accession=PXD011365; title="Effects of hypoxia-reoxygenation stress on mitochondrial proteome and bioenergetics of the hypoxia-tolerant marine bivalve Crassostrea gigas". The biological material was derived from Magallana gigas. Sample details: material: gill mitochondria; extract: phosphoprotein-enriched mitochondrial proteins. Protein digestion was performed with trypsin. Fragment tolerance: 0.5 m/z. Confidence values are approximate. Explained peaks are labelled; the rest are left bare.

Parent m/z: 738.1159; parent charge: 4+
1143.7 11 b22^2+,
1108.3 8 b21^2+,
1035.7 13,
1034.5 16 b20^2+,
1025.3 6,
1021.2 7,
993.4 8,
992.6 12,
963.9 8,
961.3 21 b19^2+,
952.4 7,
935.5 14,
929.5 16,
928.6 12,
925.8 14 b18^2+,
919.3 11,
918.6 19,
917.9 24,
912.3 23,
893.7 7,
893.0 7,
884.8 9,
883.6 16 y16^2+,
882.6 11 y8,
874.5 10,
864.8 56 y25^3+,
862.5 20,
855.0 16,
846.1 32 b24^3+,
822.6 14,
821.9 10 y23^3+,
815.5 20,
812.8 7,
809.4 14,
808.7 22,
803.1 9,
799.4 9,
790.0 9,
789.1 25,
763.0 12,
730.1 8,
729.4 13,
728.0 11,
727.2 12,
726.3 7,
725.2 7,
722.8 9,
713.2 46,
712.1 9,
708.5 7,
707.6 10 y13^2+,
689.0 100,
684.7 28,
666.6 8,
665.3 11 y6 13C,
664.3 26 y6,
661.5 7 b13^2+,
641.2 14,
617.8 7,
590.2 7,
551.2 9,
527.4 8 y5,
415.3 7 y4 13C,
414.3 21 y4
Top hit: TPC[Carbamidomethyl]GAVGHGALYHSQSPEAFFAHIPGIK - 0.99
Precursor mass error: -1.6 ppm; Bonds covered: 12 of 27; Observed mass: 2948.434 Da; Residues the ladder does not order: T1-C3, G4-A5, V6-Y12, S14-Q15, S16-E18, P25-K28